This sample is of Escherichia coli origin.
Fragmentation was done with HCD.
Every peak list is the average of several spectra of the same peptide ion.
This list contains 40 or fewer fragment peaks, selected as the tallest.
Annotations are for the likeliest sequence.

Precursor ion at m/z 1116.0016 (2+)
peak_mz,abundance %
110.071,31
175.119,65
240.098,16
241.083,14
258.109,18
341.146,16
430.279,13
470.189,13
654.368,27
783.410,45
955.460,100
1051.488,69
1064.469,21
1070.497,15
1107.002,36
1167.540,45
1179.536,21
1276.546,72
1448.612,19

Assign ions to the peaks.
110.07: immonium H
175.12: y1
240.10: b2-H2O
241.08: b2-NH3
258.11: b2
341.15: b3-H2O
430.28: y4
470.19: b4-H2O
654.37: y6
783.41: y7
955.46: y9
1051.49: y18++
1064.47: b8
1070.50: y10
1107.00: precursor-H2O++
1167.54: y11
1276.55: b10
1448.61: b12

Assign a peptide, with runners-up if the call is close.
EQTEEQYRPN(deam)GDESHAALR
Confidence in the match: 0.99

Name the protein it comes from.
Flagellar M-ring protein (fliF, P25798), residues 273 to 291.

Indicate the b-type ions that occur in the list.
b2, b8, b10 and b12.

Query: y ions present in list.
y1, y4, y6, y7, y9, y10, y11 and y18.

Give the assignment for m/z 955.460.
m/z 955.460 is due to y9, that is, the last 9 residues (GDESHAALR), charge 1+.